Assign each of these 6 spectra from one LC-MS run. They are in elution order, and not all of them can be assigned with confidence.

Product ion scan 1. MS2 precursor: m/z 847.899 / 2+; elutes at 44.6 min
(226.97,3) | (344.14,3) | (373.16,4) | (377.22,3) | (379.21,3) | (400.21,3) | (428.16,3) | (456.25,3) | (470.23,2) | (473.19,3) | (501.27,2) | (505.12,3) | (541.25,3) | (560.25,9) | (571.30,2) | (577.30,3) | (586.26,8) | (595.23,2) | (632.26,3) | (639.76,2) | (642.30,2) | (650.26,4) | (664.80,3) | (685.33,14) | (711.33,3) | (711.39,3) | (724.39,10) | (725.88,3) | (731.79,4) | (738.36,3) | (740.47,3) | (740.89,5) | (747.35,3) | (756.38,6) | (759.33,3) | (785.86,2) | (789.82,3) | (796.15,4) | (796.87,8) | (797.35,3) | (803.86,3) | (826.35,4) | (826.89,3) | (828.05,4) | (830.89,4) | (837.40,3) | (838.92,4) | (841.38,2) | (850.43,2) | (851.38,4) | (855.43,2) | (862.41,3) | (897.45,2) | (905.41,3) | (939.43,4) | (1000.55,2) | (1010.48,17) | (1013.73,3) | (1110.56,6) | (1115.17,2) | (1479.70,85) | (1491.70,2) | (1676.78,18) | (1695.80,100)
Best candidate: [Carbamidomethyl]-GTPC[Carbamidomethyl]LVAVEQDYTGK
Estimated probability: 0.65
Close rivals: none of these, 0.35
Peak annotations:
711.33  y6
939.43  y8
470.23  y8++
1010.48  y9
1479.70  y13
473.19  b4
586.26  b5
685.33  b6
756.38  b7
855.43  b8
1491.70  b13
738.36  b7-H2O

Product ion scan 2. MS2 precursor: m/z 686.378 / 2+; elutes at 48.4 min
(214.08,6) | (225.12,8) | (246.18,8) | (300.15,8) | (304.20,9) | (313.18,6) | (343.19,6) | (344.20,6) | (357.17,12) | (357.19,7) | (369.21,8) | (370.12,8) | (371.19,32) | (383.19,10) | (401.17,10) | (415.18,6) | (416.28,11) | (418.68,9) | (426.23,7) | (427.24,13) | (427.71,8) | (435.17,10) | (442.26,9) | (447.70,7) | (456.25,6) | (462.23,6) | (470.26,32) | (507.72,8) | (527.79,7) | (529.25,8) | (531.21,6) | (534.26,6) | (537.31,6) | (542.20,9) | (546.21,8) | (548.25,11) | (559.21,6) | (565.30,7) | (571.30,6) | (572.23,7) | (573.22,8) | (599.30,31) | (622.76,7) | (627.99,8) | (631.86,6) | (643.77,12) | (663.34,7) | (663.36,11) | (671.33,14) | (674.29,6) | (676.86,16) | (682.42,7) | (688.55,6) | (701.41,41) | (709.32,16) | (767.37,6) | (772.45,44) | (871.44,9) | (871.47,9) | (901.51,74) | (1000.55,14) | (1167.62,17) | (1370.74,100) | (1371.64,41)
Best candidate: IGAEVEAGDILVGK via the M+1 peak
Estimated probability: 0.99
Peak annotations:
416.28  y4
701.41  y7
772.45  y8
901.51  y9
1000.55  y10
565.30  y11++
371.19  b4
470.26  b5
599.30  b6
1167.62  b12
442.26  a5
571.30  a6
676.86  prec-H2O++
1370.74  prec
300.15  internal AEV

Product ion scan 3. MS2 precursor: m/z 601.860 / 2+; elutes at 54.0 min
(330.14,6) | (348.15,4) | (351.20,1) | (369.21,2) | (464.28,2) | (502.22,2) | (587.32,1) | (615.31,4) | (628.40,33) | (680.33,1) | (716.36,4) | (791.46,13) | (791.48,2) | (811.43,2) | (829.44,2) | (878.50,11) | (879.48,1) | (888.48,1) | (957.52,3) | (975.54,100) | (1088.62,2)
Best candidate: LLPSYPGITIK via the M+1 peak
Estimated probability: 0.98
Peak annotations:
628.40  y6
791.46  y7
878.50  y8
975.54  y9
1088.62  y10
957.52  y9-H2O
330.14  internal PSY-H2O
348.15  internal PSY
369.21  internal PGIT
502.22  internal PSYPG
615.31  internal PSYPGI

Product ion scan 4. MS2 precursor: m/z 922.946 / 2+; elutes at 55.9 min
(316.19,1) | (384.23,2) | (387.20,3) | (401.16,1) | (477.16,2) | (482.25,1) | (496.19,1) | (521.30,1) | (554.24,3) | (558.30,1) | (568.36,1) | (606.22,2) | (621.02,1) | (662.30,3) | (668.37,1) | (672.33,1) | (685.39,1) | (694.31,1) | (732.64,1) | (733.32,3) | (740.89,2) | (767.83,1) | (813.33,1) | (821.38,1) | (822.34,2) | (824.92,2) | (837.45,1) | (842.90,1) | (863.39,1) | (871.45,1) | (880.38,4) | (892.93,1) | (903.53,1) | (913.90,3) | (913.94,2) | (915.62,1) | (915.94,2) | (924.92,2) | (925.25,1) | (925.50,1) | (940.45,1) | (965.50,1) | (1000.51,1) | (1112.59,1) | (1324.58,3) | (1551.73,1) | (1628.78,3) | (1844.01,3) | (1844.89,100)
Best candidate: SEMEQKFPEAFVQFK
Estimated probability: 0.90
Peak annotations:
521.30  y4
668.37  y5
965.50  y8
477.16  b4
733.32  b6
880.38  b7
1324.58  b11
913.94  prec-H2O++
1844.89  prec

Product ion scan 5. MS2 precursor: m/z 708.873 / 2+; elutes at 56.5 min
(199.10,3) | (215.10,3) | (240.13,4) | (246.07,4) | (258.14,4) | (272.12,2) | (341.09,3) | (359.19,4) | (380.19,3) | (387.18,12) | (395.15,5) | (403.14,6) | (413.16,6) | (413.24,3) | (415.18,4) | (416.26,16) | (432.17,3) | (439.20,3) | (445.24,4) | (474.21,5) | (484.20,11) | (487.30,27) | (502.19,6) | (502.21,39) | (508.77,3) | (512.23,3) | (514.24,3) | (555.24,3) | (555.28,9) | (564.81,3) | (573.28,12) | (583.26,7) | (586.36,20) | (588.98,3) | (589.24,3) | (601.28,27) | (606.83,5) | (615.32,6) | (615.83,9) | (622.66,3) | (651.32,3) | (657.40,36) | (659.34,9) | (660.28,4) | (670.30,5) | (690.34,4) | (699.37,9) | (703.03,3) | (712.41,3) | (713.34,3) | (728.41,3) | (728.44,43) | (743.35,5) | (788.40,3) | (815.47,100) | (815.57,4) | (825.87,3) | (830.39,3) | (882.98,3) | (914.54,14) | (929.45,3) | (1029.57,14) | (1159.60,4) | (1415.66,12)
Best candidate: VSAEDVSAAVAGAIR via the M+1 peak
Estimated probability: 0.99
Peak annotations:
416.26  y4
487.30  y5
586.36  y6
657.40  y7
728.44  y8
815.47  y9
914.54  y10
1029.57  y11
615.32  y13++
387.18  b4
502.21  b5
601.28  b6
830.39  b9
929.45  b10
240.13  b3-H2O
484.20  b5-H2O
583.26  b6-H2O
670.30  b7-H2O
359.19  a4
573.28  a6
699.37  prec-H2O++
403.14  internal SAED
415.18  internal AEDV
615.83  y13++ M+1

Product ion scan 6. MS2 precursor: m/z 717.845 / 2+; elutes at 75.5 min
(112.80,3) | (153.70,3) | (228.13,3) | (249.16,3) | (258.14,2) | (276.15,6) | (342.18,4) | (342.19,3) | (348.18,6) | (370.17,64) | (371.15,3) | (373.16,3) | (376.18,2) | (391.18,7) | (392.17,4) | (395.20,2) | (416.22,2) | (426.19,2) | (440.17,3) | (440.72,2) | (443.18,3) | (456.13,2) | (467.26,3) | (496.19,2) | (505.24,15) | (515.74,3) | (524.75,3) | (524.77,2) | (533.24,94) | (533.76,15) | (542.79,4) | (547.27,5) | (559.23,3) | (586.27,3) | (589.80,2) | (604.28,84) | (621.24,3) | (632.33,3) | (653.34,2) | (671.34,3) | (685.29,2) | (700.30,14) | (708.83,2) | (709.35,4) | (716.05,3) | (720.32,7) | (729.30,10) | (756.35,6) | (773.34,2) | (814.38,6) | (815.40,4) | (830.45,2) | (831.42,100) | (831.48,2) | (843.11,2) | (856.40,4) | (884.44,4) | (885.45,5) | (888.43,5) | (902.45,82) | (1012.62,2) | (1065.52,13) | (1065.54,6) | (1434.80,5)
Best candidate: C[Pyro-carbamidomethyl]LLYAINGGVDEK
Estimated probability: 0.70
Close rivals: none of these, 0.30
Peak annotations:
276.15  y2
391.18  y3
547.27  y5
416.22  y8++
902.45  y9
1065.52  y10
589.80  y11++
370.17  b3
533.24  b4
604.28  b5
831.42  b7
888.43  b8
258.14  y2-H2O
373.16  y3-H2O
884.44  y9-H2O
885.45  y9-NH3
524.75  y10-NH3++
586.27  b5-H2O
814.38  b7-NH3
342.19  a3
505.24  a4
708.83  prec-H2O++
709.35  prec-NH3++
228.13  internal IN
342.18  internal INGG

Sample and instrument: Digested with trypsin.